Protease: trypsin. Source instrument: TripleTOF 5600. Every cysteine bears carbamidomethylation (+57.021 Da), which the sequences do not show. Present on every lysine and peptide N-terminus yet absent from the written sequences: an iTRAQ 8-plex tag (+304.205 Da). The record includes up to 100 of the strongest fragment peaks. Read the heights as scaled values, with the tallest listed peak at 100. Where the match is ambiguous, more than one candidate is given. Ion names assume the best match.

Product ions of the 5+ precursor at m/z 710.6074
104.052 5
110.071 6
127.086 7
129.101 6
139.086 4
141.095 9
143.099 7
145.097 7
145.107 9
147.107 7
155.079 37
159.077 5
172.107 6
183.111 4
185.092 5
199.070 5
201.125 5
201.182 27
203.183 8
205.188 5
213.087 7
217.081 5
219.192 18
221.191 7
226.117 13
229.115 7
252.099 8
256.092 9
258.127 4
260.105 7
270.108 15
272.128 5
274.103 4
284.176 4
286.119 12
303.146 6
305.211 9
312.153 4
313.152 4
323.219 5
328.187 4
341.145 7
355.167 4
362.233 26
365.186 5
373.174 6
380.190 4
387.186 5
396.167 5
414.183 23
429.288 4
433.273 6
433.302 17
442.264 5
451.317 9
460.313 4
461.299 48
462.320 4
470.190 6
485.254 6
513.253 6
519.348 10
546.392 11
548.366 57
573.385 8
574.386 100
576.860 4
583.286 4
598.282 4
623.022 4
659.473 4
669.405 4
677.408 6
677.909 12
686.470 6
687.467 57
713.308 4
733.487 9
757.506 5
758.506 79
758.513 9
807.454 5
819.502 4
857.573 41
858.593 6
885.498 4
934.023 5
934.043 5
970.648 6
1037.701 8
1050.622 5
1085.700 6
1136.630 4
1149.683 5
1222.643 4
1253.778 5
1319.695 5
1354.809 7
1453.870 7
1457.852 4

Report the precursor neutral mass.
3548.001 Da, which is the difference m/z − 1.00728 multiplied by 5.

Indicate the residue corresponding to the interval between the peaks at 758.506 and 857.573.
The gap amounts to 99.067; the matching residue is valine (V) at residue mass 99.068.

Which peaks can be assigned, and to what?
451.32 y1 +K
548.37 y2 +P
1037.70 y4 +GK
519.35 y4^2
576.86 y5^2 +D
1253.78 y6 +T
1354.81 y7 +T
677.91 y7^2
1453.87 y8 +V
885.50 y11^2 +GMQ
934.02 y12^2 +P
623.02 y12^3
362.23 b1 +G
461.30 b2 +V
574.39 b3 +L
687.47 b4 +I
758.51 b5 +A
857.57 b6 +V
970.65 b7 +L
1085.70 b8 +D
1457.85 b12
669.41 y7-NH3^2
433.30 a2
546.39 a3
659.47 a4
127.09 int PG-CO
155.08 int PG
159.08 int TG
183.11 int VT-H2O
185.09 int DP-CO
199.07 int DT-H2O
201.13 int VT
213.09 int DP
217.08 int DT
226.12 int PGA
229.12 int LD
256.09 int DTG-H2O
260.11 int MQ
270.11 int DPG
274.10 int DTG
286.12 int PGM
312.15 int VDP
328.19 int VLD
341.15 int DPGA
373.17 int DTGV
380.19 int PGAPG
387.19 int LDTG
414.18 int PGMQ
104.05 Imm-M
305.21 cleaved tag

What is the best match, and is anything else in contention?
GVLIAVLDTGVDPGAPGMQVTTDGKPK
Assignment confidence: 0.99

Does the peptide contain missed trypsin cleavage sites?
The peptide contains none.